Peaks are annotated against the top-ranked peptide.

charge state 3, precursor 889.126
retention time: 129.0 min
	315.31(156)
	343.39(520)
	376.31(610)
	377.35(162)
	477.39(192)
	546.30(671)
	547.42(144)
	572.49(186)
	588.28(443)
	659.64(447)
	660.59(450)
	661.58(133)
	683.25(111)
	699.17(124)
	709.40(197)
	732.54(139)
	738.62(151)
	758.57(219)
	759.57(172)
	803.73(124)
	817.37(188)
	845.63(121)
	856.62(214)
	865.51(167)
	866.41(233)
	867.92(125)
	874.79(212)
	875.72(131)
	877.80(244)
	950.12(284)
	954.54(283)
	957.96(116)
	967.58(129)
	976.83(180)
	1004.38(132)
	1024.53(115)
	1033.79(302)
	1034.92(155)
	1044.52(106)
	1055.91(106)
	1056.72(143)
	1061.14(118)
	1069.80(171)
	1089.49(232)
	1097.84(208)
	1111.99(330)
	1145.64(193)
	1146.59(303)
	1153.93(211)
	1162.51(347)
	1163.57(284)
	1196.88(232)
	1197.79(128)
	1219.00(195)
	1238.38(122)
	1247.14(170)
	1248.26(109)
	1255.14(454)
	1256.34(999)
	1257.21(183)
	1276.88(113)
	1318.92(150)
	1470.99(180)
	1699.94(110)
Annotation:
315.31: a1
343.39: b1
376.31: y1
377.35: y1 isotope
546.30: y3
547.42: y3 isotope
588.28: b4
659.64: y4
732.54: b12-H2O 2+
758.57: y5
817.37: b13 2+
845.63: b14 2+
865.51: b6
954.54: b16 2+
957.96: y16 2+
976.83: y7
1004.38: b17 2+
1033.79: y8
1034.92: y8 isotope
1089.49: b19 2+
1097.84: b8
1111.99: y19 2+
1145.64: b20 2+
1162.51: y20 2+
1196.88: b9
1197.79: b9 isotope
1699.94: y14
Hits:
#1 [TMT6plex]-LTGSYNTMVGNNEGSMVLGLK[TMT6plex] with a sodium ion in place of a proton (+21.982 Da); the site is not settled (90%)
Taxon: Mus musculus

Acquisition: The sample was prepared from Mus musculus. Whole hearts lysed in SDS buffer, reduced/alkylated, methanol/chloroform precipitated, Lys-C/trypsin digested, TMT 10-plex labelled, basic reversed-phase fractionated into 24 fractions, LC-MS/MS on Orbitrap Fusion. Experimental condition: strain: Diversity Outbred; material: heart; mixed in run: 10 mice of ages 6, 12 and 18 months, both sexes. Cleavage enzyme: trypsin. MS instrument: Orbitrap Fusion | fragmentation: CID. Fragment m/z values are accurate only to about 0.5.